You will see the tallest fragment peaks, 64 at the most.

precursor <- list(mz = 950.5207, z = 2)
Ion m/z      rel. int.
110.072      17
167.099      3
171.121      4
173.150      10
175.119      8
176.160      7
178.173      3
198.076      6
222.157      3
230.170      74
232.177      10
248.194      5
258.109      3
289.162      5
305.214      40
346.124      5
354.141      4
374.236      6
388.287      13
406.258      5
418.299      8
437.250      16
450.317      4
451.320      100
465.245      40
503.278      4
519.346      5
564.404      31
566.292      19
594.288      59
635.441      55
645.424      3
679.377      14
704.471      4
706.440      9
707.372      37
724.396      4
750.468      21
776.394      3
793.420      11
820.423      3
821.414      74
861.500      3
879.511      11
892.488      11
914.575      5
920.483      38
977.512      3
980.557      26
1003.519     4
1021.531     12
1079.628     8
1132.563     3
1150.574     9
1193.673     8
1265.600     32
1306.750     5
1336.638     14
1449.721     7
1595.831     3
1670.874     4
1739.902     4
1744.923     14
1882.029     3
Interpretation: (+304.21)-C(+57.02)ELNVTEDALK(+304.21) (0.99)
Mods: a TMTpro tag on the N-terminus, carbamidomethylation on C1 and a TMTpro tag on K11
Elemental formula: C69[13C]14H140N16[15N]4O27S
Precursor error: -0.0 ppm
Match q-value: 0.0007
Observed mass: 1899.027 Da
Stretches of unproven order: none
Ion assignments:
intact tag 305.21
internal-TED 346.12
a1 437.25
y1 451.32
b1 465.25
y2 564.40
a2 566.29
b2 594.29
y3 635.44
a3 679.38
b3 707.37
y4 750.47
a4 793.42
b4 821.41
y5-H2O 861.50
y5 879.51
a5 892.49
b5 920.48
y6 980.56
b6-H2O 1003.52
b6 1021.53
y7 1079.63
b7-H2O 1132.56
b7 1150.57
y8 1193.67
b8 1265.60
y9 1306.75
b9 1336.64
b10 1449.72

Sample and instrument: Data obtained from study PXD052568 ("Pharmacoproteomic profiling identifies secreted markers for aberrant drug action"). Sample origin: Homo sapiens. The study profiled the effects of 46 drugs and 8 tool compounds with different levels of liver-injury concern on the secretome of HepaRG hepatocyte-like cells, using TMT-based proteomics. Intracellular thermal proteome profiling was used to link dysregulated mechanisms to extracellular markers. Conditions of this sample: strain: HepaRG. Proteins were subjected to digestion with trypsin.